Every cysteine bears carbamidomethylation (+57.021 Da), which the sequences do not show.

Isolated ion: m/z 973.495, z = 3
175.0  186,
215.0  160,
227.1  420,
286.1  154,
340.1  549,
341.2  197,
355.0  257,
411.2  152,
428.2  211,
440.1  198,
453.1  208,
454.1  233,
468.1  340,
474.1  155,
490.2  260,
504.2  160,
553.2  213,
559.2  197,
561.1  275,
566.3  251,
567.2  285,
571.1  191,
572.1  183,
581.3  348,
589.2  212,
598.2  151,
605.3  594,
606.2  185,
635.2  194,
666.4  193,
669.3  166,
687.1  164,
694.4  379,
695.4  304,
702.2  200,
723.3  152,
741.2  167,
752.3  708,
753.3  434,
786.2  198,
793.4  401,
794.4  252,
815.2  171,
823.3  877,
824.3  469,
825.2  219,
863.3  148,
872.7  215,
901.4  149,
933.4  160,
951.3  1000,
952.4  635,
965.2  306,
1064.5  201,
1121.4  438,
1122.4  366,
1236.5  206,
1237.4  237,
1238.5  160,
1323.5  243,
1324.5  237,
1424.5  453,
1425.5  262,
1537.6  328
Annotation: 175.0: y1 +R, 504.2: y4 +NSQ, 605.3: y5 +T, 752.3: y6 +F, 823.3: y7 +A, 951.3: y8 +Q, 1064.5: y9 +I, 1121.4: y10 +G, 561.1: y10²⁺, 1236.5: y11 +D, 1323.5: y12 +S, 1424.5: y13 +T, 1537.6: y14 +L, 355.0: b4, 468.1: b5 +I, 581.3: b6 +L, 694.4: b7 +L, 793.4: b8 +V, 286.1: y2-NH3, 933.4: y8-H2O, 440.1: a5, 553.2: a6, 606.2: y5 isotope, 753.3: y6 isotope, 794.4: b8 isotope, 824.3: y7 isotope, 952.4: y8 isotope, 1122.4: y10 isotope, 1324.5: y12 isotope, 1425.5: y13 isotope
Possible identities:
1. GAPEILLVSCNQVLTSDGIQAFTNSQR (prob. 0.99)
Modifications: only the fixed ones | Chemical formula: C124H204N36O43S | Monoisotopic mass: 2917.4604 Da | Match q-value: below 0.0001 | Protein match: Calcium-translocating P-type ATPase, PMCA-type (Tery_4809, Q10VG7) | Position in protein: 537-563

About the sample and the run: The biological material was derived from Trichodesmium erythraeum IMS101. The sample: strain: IMS101. Digestion: trypsin. Mass spectrometer: Orbitrap Fusion. Expect fragment mass errors of up to 0.5 m/z.